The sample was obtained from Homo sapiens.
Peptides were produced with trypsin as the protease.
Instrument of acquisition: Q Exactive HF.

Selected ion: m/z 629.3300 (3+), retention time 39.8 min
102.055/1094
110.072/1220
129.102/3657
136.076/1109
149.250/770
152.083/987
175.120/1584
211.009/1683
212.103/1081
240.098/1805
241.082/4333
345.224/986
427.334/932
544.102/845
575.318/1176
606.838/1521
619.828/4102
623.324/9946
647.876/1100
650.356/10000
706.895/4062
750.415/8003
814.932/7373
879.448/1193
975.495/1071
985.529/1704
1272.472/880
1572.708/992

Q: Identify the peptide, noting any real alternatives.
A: QEESLSARPALETEGLR
Estimated probability: 0.90
Not ruled out: nothing close

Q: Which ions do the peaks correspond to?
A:
175.120	y1
345.224	y3
575.318	y5
985.529	y9
606.838	y11^2
650.356	y12^2
706.895	y13^2
750.415	y14^2
814.932	y15^2
879.448	y16^2
240.098	b2-H2O
241.082	b2-NH3
623.324	prec-H2O^3
102.055	imm E

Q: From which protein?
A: Selenoprotein S (SELENOS, Q9BQE4), residues 4 to 20.

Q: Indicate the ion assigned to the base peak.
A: You are looking at y12^2 at m/z 650.356, which corresponds to the last 12 residues (SARPALETEGLR), charge 2+.